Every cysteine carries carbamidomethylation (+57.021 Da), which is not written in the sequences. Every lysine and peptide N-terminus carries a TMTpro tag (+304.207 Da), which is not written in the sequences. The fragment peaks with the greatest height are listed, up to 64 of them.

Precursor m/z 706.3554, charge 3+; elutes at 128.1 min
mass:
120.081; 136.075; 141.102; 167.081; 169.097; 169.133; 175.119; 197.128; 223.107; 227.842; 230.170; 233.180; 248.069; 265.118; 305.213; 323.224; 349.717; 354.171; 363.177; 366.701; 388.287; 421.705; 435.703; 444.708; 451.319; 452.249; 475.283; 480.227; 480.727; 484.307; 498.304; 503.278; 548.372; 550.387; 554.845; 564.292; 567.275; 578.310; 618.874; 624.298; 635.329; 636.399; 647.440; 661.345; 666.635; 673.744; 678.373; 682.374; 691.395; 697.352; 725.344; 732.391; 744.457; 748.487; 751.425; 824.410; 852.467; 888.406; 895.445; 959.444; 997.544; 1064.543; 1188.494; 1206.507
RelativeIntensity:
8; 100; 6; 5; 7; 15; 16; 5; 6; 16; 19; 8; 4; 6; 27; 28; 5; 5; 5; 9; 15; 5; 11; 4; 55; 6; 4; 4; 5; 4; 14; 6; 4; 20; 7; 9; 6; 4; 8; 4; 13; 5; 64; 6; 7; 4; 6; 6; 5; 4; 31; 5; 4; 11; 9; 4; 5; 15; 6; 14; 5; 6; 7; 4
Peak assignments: imm(Y) at 136.075, y3 at 647.440, y1 at 451.319, b4 at 725.344, intact tag at 305.213, y2 at 550.387, b5 at 888.406, internal PV-CO at 169.133, b6 at 959.444, y4 at 748.487, b8-H2O at 1188.494, internal TY at 265.118, b2-CH4SO at 503.278, b1 at 452.249, b6-CH4SO at 895.445, b4-CH4SO at 661.345, b2 at 567.275, internal PV at 197.128, b3 at 624.298, a4 at 697.352, internal CS at 248.069, b8 at 1206.507, y12-H2O^2+ at 824.410
ID: M(ox)DGTYACSYTPVK, probability 0.99
Molecular formula: C80[13C]14H147N17[15N]4O29S2
Precursor error: -1.1 ppm
Share of listed intensity explained: 57%
Bonds covered: 11 of 12
Source protein: Filamin-B (FLNB, O75369)
Taxon: Homo sapiens
Neutral mass: 2116.044 Da
Order not fixed by the main ion series: C7-S8

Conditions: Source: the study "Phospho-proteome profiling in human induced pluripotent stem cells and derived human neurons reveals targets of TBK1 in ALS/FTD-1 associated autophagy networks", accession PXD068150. The biological source of the sample is Homo sapiens. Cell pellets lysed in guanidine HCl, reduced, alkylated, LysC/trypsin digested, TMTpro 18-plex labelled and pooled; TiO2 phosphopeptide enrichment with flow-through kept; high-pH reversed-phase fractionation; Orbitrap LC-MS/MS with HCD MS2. The sample: method: TMTpro 18-plex, Orbitrap HCD MS2. Protease: trypsin. Ion dissociation was performed by HCD.